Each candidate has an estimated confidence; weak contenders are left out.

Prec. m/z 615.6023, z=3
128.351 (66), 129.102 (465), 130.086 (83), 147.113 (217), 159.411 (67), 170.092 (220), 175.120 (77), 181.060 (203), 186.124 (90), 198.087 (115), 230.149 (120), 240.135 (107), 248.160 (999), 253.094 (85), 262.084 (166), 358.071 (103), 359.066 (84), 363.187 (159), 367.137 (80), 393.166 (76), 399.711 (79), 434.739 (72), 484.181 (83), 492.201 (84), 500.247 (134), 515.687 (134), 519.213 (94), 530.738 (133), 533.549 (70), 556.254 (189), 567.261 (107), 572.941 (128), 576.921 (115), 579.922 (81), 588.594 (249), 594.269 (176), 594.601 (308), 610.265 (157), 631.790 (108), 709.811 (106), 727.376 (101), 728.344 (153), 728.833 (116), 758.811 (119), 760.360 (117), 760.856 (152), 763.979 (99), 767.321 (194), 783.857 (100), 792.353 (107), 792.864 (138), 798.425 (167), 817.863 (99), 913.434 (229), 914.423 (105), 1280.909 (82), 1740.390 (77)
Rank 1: NM(ox)EKEHM(ox)DAINHDTK
Match confidence: 99%
PTMs: oxidation on M2 and oxidation on M7
Chemical formula: C73H117N23O29S2
Calculated monoisotopic mass: 1843.7829 Da
Error: +1.2 ppm
Species: Homo sapiens
Precursor neutral mass: 1843.785 Da
Order taken from the database: N1-M2, E3-K4, E5-H6, I10-N11
Assigned peaks:
128.351 66 ?
129.102 465 y1-H2O
130.086 83 y1-NH3
147.113 217 y1
159.411 67 ?
170.092 220 ?
175.120 77 ?
181.060 203 ?
186.124 90 ?
198.087 115 b2-CH4SO
230.149 120 y2-H2O
240.135 107 ?
248.160 999 y2
253.094 85 ?
262.084 166 b2
358.071 103 ?
359.066 84 ?
363.187 159 y3
367.137 80 internal NHD
393.166 76 b6(2+)
399.711 79 y7(2+)
434.739 72 ?
484.181 83 ?
492.201 84 ?
500.247 134 y4
515.687 134 b8-NH3(2+)
519.213 94 b4
530.738 133 y9(2+)
533.549 70 ?
556.254 189 ?
567.261 107 ?
572.941 128 ?
576.921 115 ?
579.922 81 ?
588.594 249 ?
594.269 176 parent-CH4SO(3+)
594.601 308 parent-CH4SO(3+) M+1
610.265 157 ?
631.790 108 ?
709.811 106 ?
727.376 101 y6
728.344 153 ?
728.833 116 ?
758.811 119 ?
760.360 117 y13-CH4SO(2+)
760.856 152 y13-CH4SO(2+) M+1
763.979 99 ?
767.321 194 b6-H2O
783.857 100 y13-NH3(2+)
792.353 107 y13(2+)
792.864 138 y13(2+) M+1
798.425 167 y7
817.863 99 ?
913.434 229 y8
914.423 105 y8 M+1
1280.909 82 ?
1740.390 77 ?

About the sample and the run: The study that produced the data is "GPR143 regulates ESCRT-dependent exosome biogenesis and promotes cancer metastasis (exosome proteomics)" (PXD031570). Taxon: Homo sapiens. Sample details: strain: MCF7; material: exosomes. Spectrometer: Q Exactive.